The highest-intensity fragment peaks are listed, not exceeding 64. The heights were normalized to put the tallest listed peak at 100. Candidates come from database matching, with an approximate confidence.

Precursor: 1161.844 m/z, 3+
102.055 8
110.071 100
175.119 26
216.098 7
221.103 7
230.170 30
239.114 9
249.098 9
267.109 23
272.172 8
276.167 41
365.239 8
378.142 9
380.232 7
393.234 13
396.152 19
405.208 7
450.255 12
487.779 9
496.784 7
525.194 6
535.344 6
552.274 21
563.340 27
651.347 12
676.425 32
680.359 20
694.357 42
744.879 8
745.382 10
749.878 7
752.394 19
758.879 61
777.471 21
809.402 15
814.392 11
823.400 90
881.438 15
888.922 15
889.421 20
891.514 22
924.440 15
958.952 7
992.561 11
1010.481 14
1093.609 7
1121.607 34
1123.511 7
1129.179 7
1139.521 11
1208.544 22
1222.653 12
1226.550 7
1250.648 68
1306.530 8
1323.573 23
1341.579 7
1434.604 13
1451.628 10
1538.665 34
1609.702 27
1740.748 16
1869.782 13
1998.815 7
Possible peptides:
- [+229.1629]-YGLLTNTEEHEEMASQDS[+79.9663]EEETVFETR (75%)
- [+229.1629]-YGLLTNTEEHEEMAS[+79.9663]QDSEEETVFETR (20%)
Peak identities, assuming the first:
* 110.07 = H immonium
* 823.40 = b12(2+)
* 1250.65 = b9
* 758.88 = b11(2+)
* 694.36 = b10(2+)
* 276.17 = y2
* 1538.67 = y13-98
* 1121.61 = b8
* 676.43 = b4
* 230.17 = whole tag
* 563.34 = b3
* 1609.70 = y14-98
* 175.12 = y1
* 267.11 = int EH
* 1323.57 = y11-98
* 1208.54 = y10-98
* 891.51 = b6
* 777.47 = b5
* 552.27 = y4
* 889.42 = b13(2+) isotope
* 752.39 = y6
* 396.15 = int EEH
* 1740.75 = y15-98
* 924.44 = b14(2+)
* 881.44 = y7
* 888.92 = b13(2+)
* 1010.48 = y8
* 1869.78 = y16-98
* 393.23 = b1
* 450.26 = b2
* 1222.65 = a9
* 651.35 = y5
* 814.39 = b12-18(2+)
* 1139.52 = y9
* 992.56 = b7
* 1451.63 = y12-98
* 239.11 = int EH-28
* 378.14 = int EEH-18
* 249.10 = int EH-18
* 102.06 = E immonium
* 1306.53 = y10
* 365.24 = a1
* 1093.61 = a8
* 1998.82 = y17-98
* 958.95 = b15-18(2+)
* 749.88 = b11-18(2+)
* 1129.18 = precursor-98(3+)
* 405.21 = y3
* 216.10 = int TN
* 535.34 = a3
* 525.19 = int EEHE

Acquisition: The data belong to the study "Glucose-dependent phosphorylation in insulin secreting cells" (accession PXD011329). The analysed material came from Rattus norvegicus. Sample details: strain: INS-1E; material: cell lysate; medium: Krebs-Ringer bicarbonate HEPES buffer; extract: TiO2 phosphopeptide-enriched; multiplexed conditions: high glucose 16.7 mM and low glucose 2.5 mM at 5, 30 and 60 min. The digesting enzyme was trypsin. Acquisition instrument: LTQ Orbitrap Elite.